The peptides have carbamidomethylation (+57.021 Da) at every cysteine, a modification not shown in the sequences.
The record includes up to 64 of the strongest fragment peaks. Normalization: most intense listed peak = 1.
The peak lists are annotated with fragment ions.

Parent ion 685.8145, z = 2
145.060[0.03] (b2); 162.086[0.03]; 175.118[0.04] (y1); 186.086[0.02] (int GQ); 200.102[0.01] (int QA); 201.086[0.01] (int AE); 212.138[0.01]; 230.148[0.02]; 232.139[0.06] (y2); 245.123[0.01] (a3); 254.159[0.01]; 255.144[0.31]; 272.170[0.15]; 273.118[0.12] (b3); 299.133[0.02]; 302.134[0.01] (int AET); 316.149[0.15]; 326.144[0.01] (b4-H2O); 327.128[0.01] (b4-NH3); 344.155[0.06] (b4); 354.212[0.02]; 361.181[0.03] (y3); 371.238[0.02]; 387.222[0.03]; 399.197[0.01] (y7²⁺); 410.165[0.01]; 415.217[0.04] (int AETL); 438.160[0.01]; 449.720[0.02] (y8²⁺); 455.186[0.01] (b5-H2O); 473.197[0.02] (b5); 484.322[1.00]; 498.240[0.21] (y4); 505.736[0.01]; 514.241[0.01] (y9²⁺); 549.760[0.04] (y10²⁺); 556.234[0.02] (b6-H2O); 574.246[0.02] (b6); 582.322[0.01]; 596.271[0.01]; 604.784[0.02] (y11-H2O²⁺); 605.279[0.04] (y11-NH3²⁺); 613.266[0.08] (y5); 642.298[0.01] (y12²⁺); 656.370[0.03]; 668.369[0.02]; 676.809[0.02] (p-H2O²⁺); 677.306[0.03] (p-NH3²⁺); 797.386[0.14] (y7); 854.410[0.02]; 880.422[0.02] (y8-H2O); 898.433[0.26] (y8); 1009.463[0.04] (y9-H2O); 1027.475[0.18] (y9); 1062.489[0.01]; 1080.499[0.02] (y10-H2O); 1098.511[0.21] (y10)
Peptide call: SGQAETLADHEGR
Match confidence: 0.99
Formula: C54H87N19O23
Intensity explained: 50%
Backbone bonds with an ion: 11 of 12
Observed mass: 1369.614 Da

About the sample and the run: Proteolysis: trypsin. The mass spectrometer used was Orbitrap Fusion Lumos, with HCD as the fragmentation method.